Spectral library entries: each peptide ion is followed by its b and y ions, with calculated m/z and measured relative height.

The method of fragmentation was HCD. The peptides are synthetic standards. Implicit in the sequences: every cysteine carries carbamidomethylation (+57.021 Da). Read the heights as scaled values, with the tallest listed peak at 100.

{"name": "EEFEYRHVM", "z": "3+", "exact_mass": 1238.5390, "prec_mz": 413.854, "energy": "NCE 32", "peaks": [[150.058,76,"y1"],[249.127,95,"y2"],[353.179,83,"y5^2+"],[417.700,33,"y6^2+"],[491.234,55,"y7^2+"],[542.287,28,"y4"],[705.350,100,"y5"],[834.393,58,"y6"]]}

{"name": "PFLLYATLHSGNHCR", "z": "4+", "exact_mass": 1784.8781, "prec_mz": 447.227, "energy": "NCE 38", "peaks": [[175.119,59,"y1"],[236.608,11,"y3^2+"],[245.128,85,"b2"],[335.150,33,"y2"],[358.213,54,"b3"],[365.656,16,"y6^2+"],[434.186,67,"y7^2+"],[471.297,21,"b4"],[472.209,14,"y3"],[490.728,15,"y8^2+"],[541.251,16,"y9^2+"],[576.770,17,"y10^2+"],[643.273,39,"y5"],[658.302,9,"y11^2+"],[730.305,100,"y6"],[867.364,59,"y7"]]}

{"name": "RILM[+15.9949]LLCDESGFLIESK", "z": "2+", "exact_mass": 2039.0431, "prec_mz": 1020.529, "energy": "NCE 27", "peaks": [[147.113,16,"y1"],[234.145,100,"y2"],[363.187,87,"y3"],[476.271,53,"y4"],[589.356,54,"y5"],[652.820,17,"b11^2+"],[726.355,63,"b12^2+"],[756.480,37,"b6"],[782.897,33,"b13^2+"],[839.439,31,"b14^2+"],[880.477,28,"y8"],[916.511,16,"b7"],[1009.520,47,"y9"],[1031.538,38,"b8"],[1160.580,33,"b9"],[1284.578,22,"y11"],[1304.634,47,"b11"],[1451.702,43,"b12"],[1564.786,63,"b13"],[1677.870,52,"b14"],[1806.913,61,"b15"]]}

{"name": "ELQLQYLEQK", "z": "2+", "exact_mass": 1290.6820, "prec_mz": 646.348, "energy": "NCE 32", "peaks": [[147.113,28,"y1"],[243.134,26,"b2"],[275.171,43,"y2"],[371.193,48,"b3"],[404.214,42,"y3"],[461.256,2,"y7^2+"],[484.277,7,"b4"],[517.298,51,"y4"],[525.285,2,"y8^2+"],[612.335,3,"b5"],[680.361,100,"y5"],[775.398,9,"b6"],[808.420,66,"y6"],[921.504,82,"y7"]]}

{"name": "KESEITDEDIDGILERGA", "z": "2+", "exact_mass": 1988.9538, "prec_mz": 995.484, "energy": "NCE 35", "peaks": [[258.145,20,"b2"],[303.178,17,"y3"],[345.177,8,"b3"],[432.220,11,"y4"],[474.219,17,"b4"],[545.304,20,"y5"],[587.304,17,"b5"],[658.388,3,"y6"],[688.351,5,"b6"],[715.410,100,"y7"],[803.378,11,"b7"],[830.437,20,"y8"],[922.450,2,"b16^2+"],[932.421,3,"b8"],[943.521,26,"y9"],[1047.448,5,"b9"],[1058.548,14,"y10"],[1160.532,2,"b10"],[1187.590,19,"y11"],[1275.559,4,"b11"],[1302.617,14,"y12"],[1332.580,2,"b12"],[1403.665,24,"y13"],[1516.749,3,"y14"]]}

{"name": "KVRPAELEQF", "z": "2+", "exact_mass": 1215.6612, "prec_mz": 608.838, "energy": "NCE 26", "peaks": [[166.086,8,"y1"],[228.171,1,"b2"],[294.145,19,"y2"],[341.206,1,"b6^2+"],[384.272,10,"b3"],[397.748,4,"b7^2+"],[423.187,3,"y3"],[462.269,21,"b8^2+"],[526.298,100,"b9^2+"],[536.271,2,"y4"],[552.362,3,"b5"],[681.404,12,"b6"],[794.488,17,"b7"],[833.404,5,"y7"],[923.531,51,"b8"],[989.505,4,"y8"],[1051.589,9,"b9"],[1088.573,3,"y9"]]}

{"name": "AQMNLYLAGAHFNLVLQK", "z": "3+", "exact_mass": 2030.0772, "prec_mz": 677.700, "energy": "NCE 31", "peaks": [[147.113,25,"y1"],[200.103,100,"b2"],[244.166,27,"y4^2+"],[275.171,8,"y2"],[331.143,6,"b3"],[388.255,33,"y3"],[487.324,6,"y4"],[499.793,8,"y8^2+"],[563.822,9,"y10^2+"],[599.341,38,"y11^2+"],[655.883,44,"y12^2+"],[714.451,8,"y6"],[737.414,84,"y13^2+"],[793.956,40,"y14^2+"],[850.978,43,"y15^2+"],[861.519,24,"y7"],[916.498,95,"y16^2+"],[998.578,25,"y8"],[1126.637,39,"y10"],[1197.674,42,"y11"],[1310.758,20,"y12"]]}

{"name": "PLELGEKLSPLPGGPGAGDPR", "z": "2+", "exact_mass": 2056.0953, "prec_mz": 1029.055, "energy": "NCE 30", "peaks": [[175.119,3,"y1"],[211.144,3,"b2"],[272.172,100,"y2"],[340.187,7,"b3"],[444.220,1,"y4"],[453.271,4,"b4"],[510.292,1,"b5"],[639.335,5,"b6"],[669.331,1,"y7"],[726.353,1,"y8"],[767.430,6,"b7"],[783.374,1,"y9"],[802.923,1,"y17^2+"],[859.465,1,"y18^2+"],[880.427,9,"y10"],[923.987,1,"y19^2+"],[967.546,9,"b9"],[980.529,1,"y20^2+"],[993.511,1,"y11"],[1064.599,1,"b10"],[1090.564,11,"y12"],[1177.596,12,"y13"],[1290.680,6,"y14"],[1388.778,1,"b14"],[1418.775,2,"y15"],[1604.839,1,"y17"],[1613.890,1,"b17"],[1785.938,9,"b19"]]}

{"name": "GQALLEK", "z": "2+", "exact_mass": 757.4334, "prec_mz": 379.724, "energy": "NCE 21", "peaks": [[147.113,6,"y1"],[186.087,43,"b2"],[251.665,1,"y4^2+"],[257.124,9,"b3"],[276.155,9,"y2"],[287.184,1,"y5^2+"],[351.213,3,"y6^2+"],[370.208,1,"b4"],[389.239,14,"y3"],[483.293,1,"b5"],[502.324,18,"y4"],[573.361,100,"y5"],[612.335,1,"b6"]]}

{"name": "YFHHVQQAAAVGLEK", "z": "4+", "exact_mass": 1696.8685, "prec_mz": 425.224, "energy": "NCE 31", "peaks": [[147.113,25,"y1"],[223.634,2,"y4^2+"],[273.168,6,"y5^2+"],[276.155,29,"y2"],[311.139,4,"b2"],[342.666,2,"b5^2+"],[389.239,9,"y3"],[406.696,18,"b6^2+"],[446.261,100,"y4"],[448.198,6,"b3"],[470.725,87,"b7^2+"],[506.243,98,"b8^2+"],[541.762,39,"b9^2+"],[545.329,19,"y5"],[577.281,8,"b10^2+"],[585.257,5,"b4"],[616.366,15,"y6"],[684.325,10,"b5"],[812.384,16,"b6"],[940.442,4,"b7"],[1011.480,3,"b8"],[1082.517,3,"b9"]]}

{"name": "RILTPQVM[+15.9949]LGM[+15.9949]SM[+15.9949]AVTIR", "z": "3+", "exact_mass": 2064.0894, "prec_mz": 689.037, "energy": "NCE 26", "peaks": [[175.119,21,"y1"],[270.192,4,"b2"],[288.203,9,"y2"],[353.699,2,"y6^2+"],[355.221,20,"b6^2+"],[383.277,20,"b3"],[389.251,60,"y3"],[397.215,8,"y7^2+"],[404.756,54,"b7^2+"],[470.733,11,"y8^2+"],[478.273,73,"b8^2+"],[484.324,72,"b4"],[488.319,19,"y4"],[499.244,12,"y9^2+"],[534.815,19,"b9^2+"],[555.786,36,"y10^2+"],[559.356,25,"y5"],[563.326,29,"b10^2+"],[629.304,24,"y11^2+"],[636.844,9,"b11^2+"],[678.838,17,"y12^2+"],[680.360,10,"b12^2+"],[706.392,18,"y6"],[709.436,94,"b6"],[742.867,2,"y13^2+"],[753.878,8,"b13^2+"],[789.396,15,"b14^2+"],[791.393,39,"y14^2+"],[793.424,51,"y7"],[808.504,66,"b7"],[838.930,12,"b15^2+"],[841.917,9,"y15^2+"],[889.454,5,"b16^2+"],[898.459,3,"y16^2+"],[940.459,32,"y8"],[955.539,55,"b8"],[997.481,100,"y9"],[1068.623,20,"b9"],[1110.565,61,"y10"],[1125.645,10,"b10"],[1257.600,23,"y11"],[1272.680,7,"b11"],[1356.668,5,"y12"]]}

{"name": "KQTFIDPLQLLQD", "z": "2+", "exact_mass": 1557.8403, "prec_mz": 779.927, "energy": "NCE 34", "peaks": [[134.045,12,"y1"],[257.161,11,"b2"],[262.103,100,"y2"],[358.208,11,"b3"],[367.198,3,"b6^2+"],[375.187,24,"y3"],[415.724,37,"b7^2+"],[472.266,13,"b8^2+"],[488.271,7,"y4"],[505.277,11,"b4"],[536.295,28,"b9^2+"],[592.837,14,"b10^2+"],[616.330,5,"y5"],[618.361,35,"b5"],[649.379,1,"b11^2+"],[713.409,1,"b12^2+"],[729.414,1,"y6"],[733.388,71,"b6"],[826.467,8,"y7"],[830.441,10,"b7"],[941.494,3,"y8"],[943.525,33,"b8"],[1054.578,6,"y9"],[1071.583,45,"b9"],[1184.667,24,"b10"],[1297.751,11,"b11"]]}